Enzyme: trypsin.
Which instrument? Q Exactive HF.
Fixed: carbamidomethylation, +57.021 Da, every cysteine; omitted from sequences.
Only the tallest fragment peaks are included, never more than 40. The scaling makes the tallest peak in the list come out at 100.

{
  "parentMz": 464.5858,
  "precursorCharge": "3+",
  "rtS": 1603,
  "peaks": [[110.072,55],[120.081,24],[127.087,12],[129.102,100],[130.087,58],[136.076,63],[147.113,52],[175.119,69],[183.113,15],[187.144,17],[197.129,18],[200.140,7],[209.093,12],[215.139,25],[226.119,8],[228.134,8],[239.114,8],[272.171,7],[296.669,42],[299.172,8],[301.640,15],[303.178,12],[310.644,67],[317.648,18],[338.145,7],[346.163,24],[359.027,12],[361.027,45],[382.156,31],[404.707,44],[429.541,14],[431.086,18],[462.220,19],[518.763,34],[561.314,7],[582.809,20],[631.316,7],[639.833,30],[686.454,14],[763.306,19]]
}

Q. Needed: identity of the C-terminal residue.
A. Arginine (R)

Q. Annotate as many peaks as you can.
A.
y1	175.119
y6++	404.707
y4++	296.669
y8++	518.763
y10++	639.833
immonium F	120.081
y9++	582.809
y7++	462.220
b2	228.134
y10-NH3++	631.316
a2	200.140

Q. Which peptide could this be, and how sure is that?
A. INKLDTDFNRR
Estimated confidence: secure
Not ruled out: none

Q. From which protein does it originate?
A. C-type lectin domain-containing protein (DPMN_100969, A0A9D4R7X0), residues 336 to 346; it is shared, with other genes numbering 1.